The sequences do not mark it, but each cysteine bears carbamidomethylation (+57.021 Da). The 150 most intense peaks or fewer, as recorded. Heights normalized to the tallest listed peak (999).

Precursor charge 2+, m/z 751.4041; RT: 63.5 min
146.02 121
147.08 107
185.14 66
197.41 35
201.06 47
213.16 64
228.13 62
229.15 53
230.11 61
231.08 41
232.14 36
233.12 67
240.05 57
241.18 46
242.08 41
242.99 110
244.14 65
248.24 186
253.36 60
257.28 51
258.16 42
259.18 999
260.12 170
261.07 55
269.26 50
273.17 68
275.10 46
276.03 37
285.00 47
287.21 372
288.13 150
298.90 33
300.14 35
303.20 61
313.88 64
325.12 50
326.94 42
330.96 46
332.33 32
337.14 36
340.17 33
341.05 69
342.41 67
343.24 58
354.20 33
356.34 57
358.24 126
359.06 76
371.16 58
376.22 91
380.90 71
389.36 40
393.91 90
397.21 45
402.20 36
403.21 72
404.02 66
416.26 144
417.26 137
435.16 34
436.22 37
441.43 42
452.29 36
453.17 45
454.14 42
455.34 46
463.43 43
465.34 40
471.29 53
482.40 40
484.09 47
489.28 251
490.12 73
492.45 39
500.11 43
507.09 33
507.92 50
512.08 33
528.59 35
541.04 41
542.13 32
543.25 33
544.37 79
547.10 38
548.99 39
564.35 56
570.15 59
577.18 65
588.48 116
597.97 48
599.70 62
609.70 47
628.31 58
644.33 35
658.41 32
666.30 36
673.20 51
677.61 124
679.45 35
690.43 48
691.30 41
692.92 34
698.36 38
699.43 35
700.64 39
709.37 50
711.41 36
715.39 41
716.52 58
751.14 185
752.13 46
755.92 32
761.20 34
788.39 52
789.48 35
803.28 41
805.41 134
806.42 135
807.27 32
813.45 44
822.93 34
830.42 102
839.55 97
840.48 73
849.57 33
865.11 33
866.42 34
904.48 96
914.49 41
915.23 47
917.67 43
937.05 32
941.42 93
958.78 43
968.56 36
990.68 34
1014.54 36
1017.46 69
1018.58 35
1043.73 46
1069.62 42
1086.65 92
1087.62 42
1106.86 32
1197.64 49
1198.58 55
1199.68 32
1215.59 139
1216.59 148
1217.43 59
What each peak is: a3 = 259.18, b3 = 287.21, y6++ = 358.24, y3 or b4 = 416.26, b7 = 788.39, b9-NH3 = 941.42, y9 or b10 = 1086.65, y10 = 1215.59
Rank 1: NTAEQEN(+0.98)LGKKLR (55%) / NTAEQ(+0.98)ENLGKKLR (10%) / anything else (35%)
Observed mass: 1500.794 Da

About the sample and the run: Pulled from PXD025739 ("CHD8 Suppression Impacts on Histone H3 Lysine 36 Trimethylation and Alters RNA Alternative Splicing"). The sample material stems from Homo sapiens. The sample: strain: iPSC-derived neural progenitor line GM8330-8; material: nuclear fraction; treatment: CHD8 immunoprecipitation (antibody NB100-60418, C-terminal); extract: co-immunoprecipitate, in-gel trypsin digest. The digesting enzyme was trypsin. These are HCD spectra acquired on Orbitrap Fusion. Fragment m/z values are accurate only to about 0.5.